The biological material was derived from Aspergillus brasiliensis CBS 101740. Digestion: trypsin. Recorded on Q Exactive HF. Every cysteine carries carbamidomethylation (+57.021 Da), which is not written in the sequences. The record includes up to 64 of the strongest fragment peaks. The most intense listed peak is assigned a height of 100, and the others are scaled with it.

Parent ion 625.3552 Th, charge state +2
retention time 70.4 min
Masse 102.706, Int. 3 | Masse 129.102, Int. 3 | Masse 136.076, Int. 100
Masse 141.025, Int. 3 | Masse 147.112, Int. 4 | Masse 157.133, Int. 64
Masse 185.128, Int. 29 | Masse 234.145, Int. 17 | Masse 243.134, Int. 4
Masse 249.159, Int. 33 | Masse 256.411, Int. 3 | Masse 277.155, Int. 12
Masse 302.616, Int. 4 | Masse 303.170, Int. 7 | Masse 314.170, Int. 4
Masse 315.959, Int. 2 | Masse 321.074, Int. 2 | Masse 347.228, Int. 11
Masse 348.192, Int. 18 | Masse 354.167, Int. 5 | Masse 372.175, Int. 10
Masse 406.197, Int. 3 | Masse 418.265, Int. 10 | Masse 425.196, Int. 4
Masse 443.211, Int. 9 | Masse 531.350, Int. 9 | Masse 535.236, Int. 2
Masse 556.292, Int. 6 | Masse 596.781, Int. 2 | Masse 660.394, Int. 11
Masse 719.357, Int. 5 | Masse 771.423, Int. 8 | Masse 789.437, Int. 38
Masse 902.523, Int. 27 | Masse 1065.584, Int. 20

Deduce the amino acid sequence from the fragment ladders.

The precursor sits at m/z 625.3552 with charge 2+, so the neutral mass is 1248.696 Da.

Beginning at water plus a proton (19.018), read the y ions from the C-terminus:
y1 147.112: +128.094 = K
y2 234.145: +87.033 = S
y3 347.228: +113.083 = L/I
y4 418.265: +71.037 = A
y5 531.350: +113.085 = L/I
y6 660.394: +129.044 = E
y7 789.437: +129.043 = E
y8 902.523: +113.086 = L/I
y9 1065.584: +163.061 = Y
Step from the final y ion to the whole peptide (MH+): 184.12 = tentatively A + L/I, order unknown

Beginning at a proton (1.007), read the b ions from the N-terminus:
b2 185.128: +184.121 = tentatively A + L/I, order unknown
b3 348.192: +163.064 = Y
b ion 719.357: +371.165 = an unassigned stretch

That gives (184.121 Da)YLEELALSK; these steps do not settle the rest. L stands for leucine or isoleucine, which have the same mass.

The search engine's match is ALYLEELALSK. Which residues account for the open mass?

Gap 184.121 -> AL (184.121)
The peptide's calculated mass is 1248.697 Da.

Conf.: firm
Peak labels: 129.10 y(1)-H2O | 136.08 imm(Y) | 147.11 y(1) | 157.13 a(2) | 185.13 b(2) | 234.15 y(2) | 243.13 int LE | 249.16 int LY-CO | 277.16 int LY | 314.17 int ELA | 347.23 y(3) | 348.19 b(3) | 354.17 int LEE-H2O | 372.18 int LEE | 406.20 int YLE | 418.27 y(4) | 443.21 int EELA | 531.35 y(5) | 535.24 int YLEE | 660.39 y(6) | 719.36 b(6) | 771.42 y(7)-H2O | 789.44 y(7) | 902.52 y(8) | 1065.58 y(9)